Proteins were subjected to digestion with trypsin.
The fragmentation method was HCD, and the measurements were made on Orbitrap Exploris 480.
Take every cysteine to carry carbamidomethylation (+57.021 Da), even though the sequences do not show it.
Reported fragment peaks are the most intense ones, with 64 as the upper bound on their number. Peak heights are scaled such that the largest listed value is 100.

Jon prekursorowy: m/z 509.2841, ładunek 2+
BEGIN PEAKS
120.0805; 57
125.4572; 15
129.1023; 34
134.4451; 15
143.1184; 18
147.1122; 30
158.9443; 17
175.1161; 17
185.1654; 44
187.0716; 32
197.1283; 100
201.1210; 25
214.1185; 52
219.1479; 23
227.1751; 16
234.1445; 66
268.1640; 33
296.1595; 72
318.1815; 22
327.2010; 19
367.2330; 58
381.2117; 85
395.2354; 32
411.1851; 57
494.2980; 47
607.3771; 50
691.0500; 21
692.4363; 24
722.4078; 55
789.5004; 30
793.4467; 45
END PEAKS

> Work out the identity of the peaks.
120.0805 → F immonium
129.1023 → y1-H2O
147.1122 → y1
187.0716 → int AD
197.1283 → a2
227.1751 → int LL
234.1445 → y2
268.1640 → a3
296.1595 → b3
381.2117 → y3
411.1851 → b4
494.2980 → y4
607.3771 → y5
722.4078 → y6
793.4467 → y7

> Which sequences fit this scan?
[Gln->pyro-Glu]-QIADLLFSK
ID confidence: 0.99